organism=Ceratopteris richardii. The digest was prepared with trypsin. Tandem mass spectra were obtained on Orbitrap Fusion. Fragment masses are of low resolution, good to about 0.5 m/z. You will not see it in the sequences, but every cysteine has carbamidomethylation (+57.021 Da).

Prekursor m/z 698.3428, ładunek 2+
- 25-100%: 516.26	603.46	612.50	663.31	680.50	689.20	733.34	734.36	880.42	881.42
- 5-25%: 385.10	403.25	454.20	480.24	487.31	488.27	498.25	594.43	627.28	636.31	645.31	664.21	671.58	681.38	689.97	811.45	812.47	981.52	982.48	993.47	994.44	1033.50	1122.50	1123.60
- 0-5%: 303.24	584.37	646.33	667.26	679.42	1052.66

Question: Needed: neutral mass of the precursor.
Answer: With 1.00728 as the proton mass, (m/z − 1.00728) × 2 = 1394.671 Da.

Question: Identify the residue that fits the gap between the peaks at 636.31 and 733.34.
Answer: Here the gap is 97.03, a match for proline (P) with its residue mass of 97.05.

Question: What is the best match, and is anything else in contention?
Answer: ATTEIFPSWESK
ID confidence: 99%

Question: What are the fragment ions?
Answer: 385.10 = b4-H2O, 403.25 = b4, 488.27 = a5, 498.25 = b5-H2O, 516.26 = b5, 603.46 = y10-H2O 2+, 612.50 = y10 2+, 636.31 = y5, 645.31 = b6-H2O, 663.31 = b6, 664.21 = b6 M+1, 689.20 = precursor-H2O 2+, 733.34 = y6, 734.36 = y6 M+1, 880.42 = y7, 881.42 = y7 M+1, 993.47 = y8, 994.44 = y8 M+1, 1033.50 = b9, 1122.50 = y9, 1123.60 = y9 M+1

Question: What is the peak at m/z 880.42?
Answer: That peak, m/z 880.42, is y7: the last 7 residues (FPSWESK), charge 1+.

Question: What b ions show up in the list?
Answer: b4, b5, b6 and b9.

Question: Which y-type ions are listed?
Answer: y5, y6, y7, y8, y9 and y10.

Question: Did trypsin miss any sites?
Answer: Missed sites: 0.